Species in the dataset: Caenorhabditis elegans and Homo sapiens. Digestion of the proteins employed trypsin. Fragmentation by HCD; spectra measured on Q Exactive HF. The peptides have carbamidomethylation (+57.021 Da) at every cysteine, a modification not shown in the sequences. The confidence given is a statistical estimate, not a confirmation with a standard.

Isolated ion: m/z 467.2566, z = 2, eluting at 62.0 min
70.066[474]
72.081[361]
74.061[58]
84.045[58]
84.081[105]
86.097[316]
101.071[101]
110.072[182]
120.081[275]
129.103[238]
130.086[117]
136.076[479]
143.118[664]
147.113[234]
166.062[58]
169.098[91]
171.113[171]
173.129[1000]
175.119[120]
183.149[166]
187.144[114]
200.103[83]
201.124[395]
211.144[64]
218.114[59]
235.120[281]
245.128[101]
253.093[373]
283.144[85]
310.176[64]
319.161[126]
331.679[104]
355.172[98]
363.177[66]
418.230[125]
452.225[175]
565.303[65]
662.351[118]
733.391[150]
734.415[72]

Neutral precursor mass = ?
A neutral mass of 932.499 Da follows from (m/z − 1.00728) × 2.

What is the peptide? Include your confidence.
1. TVAPFVGDK [high, 99%]

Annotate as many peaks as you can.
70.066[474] imm P
72.081[361] imm V
74.061[58] a1
84.045[58] ?
84.081[105] imm K-17
86.097[316] ?
101.071[101] ?
110.072[182] ?
120.081[275] imm F
129.103[238] y1-18
130.086[117] y1-17
136.076[479] ?
143.118[664] VA-28 internal
147.113[234] y1
166.062[58] ?
169.098[91] AP internal
171.113[171] VA internal
173.129[1000] a2
175.119[120] ?
183.149[166] ?
187.144[114] ?
200.103[83] ?
201.124[395] b2
211.144[64] ?
218.114[59] ?
235.120[281] ?
245.128[101] PF internal
253.093[373] ?
283.144[85] ?
310.176[64] ?
319.161[126] y3
331.679[104] y6^2+
355.172[98] ?
363.177[66] ?
418.230[125] y4
452.225[175] ?
565.303[65] y5
662.351[118] y6
733.391[150] y7
734.415[72] ?

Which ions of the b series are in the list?
b2.

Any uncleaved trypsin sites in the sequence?
None.